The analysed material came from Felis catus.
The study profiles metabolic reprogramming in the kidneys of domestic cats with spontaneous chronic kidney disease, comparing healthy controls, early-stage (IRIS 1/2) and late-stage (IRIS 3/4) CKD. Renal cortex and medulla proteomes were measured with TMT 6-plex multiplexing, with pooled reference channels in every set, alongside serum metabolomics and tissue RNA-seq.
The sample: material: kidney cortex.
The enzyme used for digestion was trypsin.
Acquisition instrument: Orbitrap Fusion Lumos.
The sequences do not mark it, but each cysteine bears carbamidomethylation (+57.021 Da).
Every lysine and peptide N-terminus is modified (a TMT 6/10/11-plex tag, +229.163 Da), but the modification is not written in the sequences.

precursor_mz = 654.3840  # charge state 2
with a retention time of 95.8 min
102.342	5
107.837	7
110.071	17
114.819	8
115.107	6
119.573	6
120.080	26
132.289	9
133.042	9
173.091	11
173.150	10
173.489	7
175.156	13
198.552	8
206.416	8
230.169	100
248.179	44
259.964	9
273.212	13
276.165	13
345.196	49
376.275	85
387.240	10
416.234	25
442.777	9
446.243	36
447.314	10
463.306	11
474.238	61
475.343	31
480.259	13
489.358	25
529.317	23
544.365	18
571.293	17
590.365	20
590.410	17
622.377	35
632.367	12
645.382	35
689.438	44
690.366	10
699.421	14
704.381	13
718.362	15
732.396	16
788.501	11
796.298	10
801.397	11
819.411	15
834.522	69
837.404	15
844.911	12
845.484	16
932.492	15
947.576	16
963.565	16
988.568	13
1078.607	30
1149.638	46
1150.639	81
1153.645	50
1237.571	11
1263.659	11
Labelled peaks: 376.28: y1 +K, 489.36: y2 +L, 590.41: y3 +T, 834.52: y5 +PF, 963.57: y6 +E, 345.20: b1 +D, 474.24: b2 +E, 571.29: b3 +P, 718.36: b4 +F, 819.41: b5 +T, 932.49: b6 +L, 801.40: b5-H2O, 446.24: a2, 690.37: a4, 645.38: parent-H2O++, 120.08: imm(F), 230.17: cleaved tag
Putative IDs: {"DEPFTLK": "98%"}
Modified residues: only the fixed ones
Molecular formula: C55[13C]8H100N10[15N]2O17
Explained intensity: 42%
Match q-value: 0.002
Protein: PDZ domain-containing protein (GIPC2, A0ABI7XIZ9)
Location: 188-194
Species: Felis catus
Observed mass: 1306.753 Da